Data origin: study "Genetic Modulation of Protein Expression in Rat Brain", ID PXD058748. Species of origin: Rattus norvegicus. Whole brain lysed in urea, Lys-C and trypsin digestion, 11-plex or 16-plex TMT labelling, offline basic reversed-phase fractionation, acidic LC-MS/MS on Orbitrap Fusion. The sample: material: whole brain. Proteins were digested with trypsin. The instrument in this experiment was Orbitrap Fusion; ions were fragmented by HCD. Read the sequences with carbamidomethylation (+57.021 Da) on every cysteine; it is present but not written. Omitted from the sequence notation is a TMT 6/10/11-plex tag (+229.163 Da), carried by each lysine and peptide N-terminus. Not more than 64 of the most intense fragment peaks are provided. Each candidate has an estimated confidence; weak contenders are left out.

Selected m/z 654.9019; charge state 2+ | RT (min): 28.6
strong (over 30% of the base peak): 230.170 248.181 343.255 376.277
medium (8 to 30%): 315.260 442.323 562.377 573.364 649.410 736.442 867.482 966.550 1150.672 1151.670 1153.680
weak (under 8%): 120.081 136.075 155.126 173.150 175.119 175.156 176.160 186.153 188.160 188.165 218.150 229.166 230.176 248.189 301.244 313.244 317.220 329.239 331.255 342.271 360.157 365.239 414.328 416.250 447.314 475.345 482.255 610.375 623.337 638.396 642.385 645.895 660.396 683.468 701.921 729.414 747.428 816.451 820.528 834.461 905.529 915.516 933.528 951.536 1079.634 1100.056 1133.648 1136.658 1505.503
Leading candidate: IVMSSSVK
Conf.: very high
Mods: only the fixed ones
Mass error: +0.3 ppm
Matched intensity: 67%
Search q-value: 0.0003
From protein: Solute carrier organic anion transporter family member 1C1 (Slco1c1, Q9EPZ7)
Organism: Rattus norvegicus
Precursor neutral mass: 1307.789 Da
Residues whose order the peaks leave open: none
Ion assignments:
m/z 230.170: intact tag
m/z 315.260: a1
m/z 343.255: b1
m/z 376.277: y1
m/z 414.328: a2
m/z 442.323: b2
m/z 475.345: y2
m/z 562.377: y3
m/z 573.364: b3
m/z 642.385: b4-H2O
m/z 645.895: p-H2O²⁺
m/z 649.410: y4
m/z 660.396: b4
m/z 729.414: b5-H2O
m/z 736.442: y5
m/z 747.428: b5
m/z 816.451: b6-H2O
m/z 834.461: b6
m/z 867.482: y6
m/z 905.529: a7
m/z 915.516: b7-H2O
m/z 933.528: b7
m/z 966.550: y7